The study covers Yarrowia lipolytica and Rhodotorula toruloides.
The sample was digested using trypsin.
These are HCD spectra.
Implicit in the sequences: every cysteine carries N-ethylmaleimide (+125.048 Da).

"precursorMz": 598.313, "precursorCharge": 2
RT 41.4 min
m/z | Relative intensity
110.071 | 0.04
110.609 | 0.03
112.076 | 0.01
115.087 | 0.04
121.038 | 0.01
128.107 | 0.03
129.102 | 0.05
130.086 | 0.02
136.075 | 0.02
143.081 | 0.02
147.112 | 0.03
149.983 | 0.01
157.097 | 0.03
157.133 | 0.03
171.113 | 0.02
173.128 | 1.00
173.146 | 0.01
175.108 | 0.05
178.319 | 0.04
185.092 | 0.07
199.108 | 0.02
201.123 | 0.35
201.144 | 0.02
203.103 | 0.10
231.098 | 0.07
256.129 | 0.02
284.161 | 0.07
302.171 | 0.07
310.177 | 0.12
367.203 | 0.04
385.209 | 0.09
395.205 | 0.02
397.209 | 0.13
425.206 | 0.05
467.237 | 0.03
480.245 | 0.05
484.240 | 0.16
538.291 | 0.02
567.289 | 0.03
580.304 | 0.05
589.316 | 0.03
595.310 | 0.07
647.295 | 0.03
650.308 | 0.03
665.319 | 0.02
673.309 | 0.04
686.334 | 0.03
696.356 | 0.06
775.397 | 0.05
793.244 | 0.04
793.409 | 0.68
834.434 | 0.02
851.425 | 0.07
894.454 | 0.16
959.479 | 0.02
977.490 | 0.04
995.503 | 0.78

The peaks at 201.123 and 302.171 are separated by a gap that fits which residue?
For a gap of 101.048, the match is threonine (T), with residue mass 101.048.

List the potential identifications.
TVTTPTGLDYK 99%

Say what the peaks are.
129.102 -> y1-H2O, 130.086 -> y1-NH3, 136.075 -> imm. Y, 147.112 -> y1, 171.113 -> int GL, 173.128 -> a2, 175.108 -> int TT-CO, 185.092 -> int TT-H2O, 199.108 -> int TP, 201.123 -> b2, 203.103 -> int TT, 256.129 -> int PTG, 284.161 -> b3-H2O, 302.171 -> b3, 310.177 -> y2, 385.209 -> b4-H2O, 397.209 -> y7^2, 425.206 -> y3, 484.240 -> int PTGLD, 538.291 -> y4, 595.310 -> y5, 696.356 -> y6, 775.397 -> y7-H2O, 793.409 -> y7, 894.454 -> y8, 977.490 -> y9-H2O, 995.503 -> y9

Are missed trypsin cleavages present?
Zero missed sites.

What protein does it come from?
uracil phosphoribosyltransferase (Rt10032_c05g2309, A0A511KDC1, Rhodotorula toruloides), residues 70 to 80; number of other genes with the same peptide: 1.

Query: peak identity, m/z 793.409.
Peak at m/z 793.409, assigned y7: the last 7 residues (PTGLDYK), charge 1+.

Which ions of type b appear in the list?
b2 and b3.